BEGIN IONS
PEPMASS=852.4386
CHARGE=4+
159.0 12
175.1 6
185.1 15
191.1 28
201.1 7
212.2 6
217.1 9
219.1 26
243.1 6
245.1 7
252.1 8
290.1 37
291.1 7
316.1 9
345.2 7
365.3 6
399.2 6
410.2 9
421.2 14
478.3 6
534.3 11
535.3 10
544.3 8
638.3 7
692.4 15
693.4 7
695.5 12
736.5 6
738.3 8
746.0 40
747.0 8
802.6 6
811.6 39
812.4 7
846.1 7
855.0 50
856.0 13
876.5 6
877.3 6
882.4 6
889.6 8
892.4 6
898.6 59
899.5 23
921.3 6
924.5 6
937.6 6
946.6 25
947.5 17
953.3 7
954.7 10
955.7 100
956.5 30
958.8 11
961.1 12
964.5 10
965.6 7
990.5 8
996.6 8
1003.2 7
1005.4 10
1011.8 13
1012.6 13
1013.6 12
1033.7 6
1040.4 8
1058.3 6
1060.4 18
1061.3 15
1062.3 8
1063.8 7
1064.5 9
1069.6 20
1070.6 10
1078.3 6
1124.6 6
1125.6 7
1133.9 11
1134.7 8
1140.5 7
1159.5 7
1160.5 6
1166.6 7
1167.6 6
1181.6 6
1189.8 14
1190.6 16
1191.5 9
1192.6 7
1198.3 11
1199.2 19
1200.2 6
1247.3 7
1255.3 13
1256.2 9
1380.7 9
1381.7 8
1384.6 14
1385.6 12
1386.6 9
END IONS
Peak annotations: 185.1 (y1) | 191.1 (a2) | 201.1 (b2-H2O) | 219.1 (b2) | 290.1 (b3) | 399.2 (y3) | 421.2 (b4) | 534.3 (b5) | 544.3 (y10(2+)) | 638.3 (y12(2+)) | 692.4 (y6) | 693.4 (y6 M+1) | 695.5 (y13(2+)) | 746.0 (y14(2+)) | 811.6 (y15(2+)) | 855.0 (y16(2+)) | 898.6 (y17(2+) or b8) | 946.6 (y18-H2O(2+)) | 955.7 (y18(2+)) | 958.8 (y26(3+) or b17(2+)) | 1069.6 (y20(2+) or y10-H2O) | 1133.9 (y21(2+)) | 1140.5 (b10) | 1255.3 (y23(2+)) | 1380.7 (y25(2+)) | 1384.6 (b12) | 1385.6 (b12 M+1)
Sequence: AFAMIIDK[+8.0142]LEEDINSSMTNSTAASR[+10.0083]PPVTLR[+10.0083]
Confidence: 99%
Mods: a heavy SILAC label on K8, a heavy SILAC label on R25 and a heavy SILAC label on R31; Formula: C126[13C]18H240N30[15N]10O49S2; Error: -0.4 ppm; Bonds covered: 18 of 30; Observed mass: 3405.725 Da

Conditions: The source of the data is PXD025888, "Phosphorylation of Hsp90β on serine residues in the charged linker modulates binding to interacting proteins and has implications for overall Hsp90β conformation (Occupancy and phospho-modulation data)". The material is from Homo sapiens. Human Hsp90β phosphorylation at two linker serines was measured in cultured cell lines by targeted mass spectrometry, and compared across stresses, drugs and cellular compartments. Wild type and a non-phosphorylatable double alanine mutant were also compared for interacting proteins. Analysis was carried out on Orbitrap Fusion. MS2 resolution: low (0.5 m/z tolerance).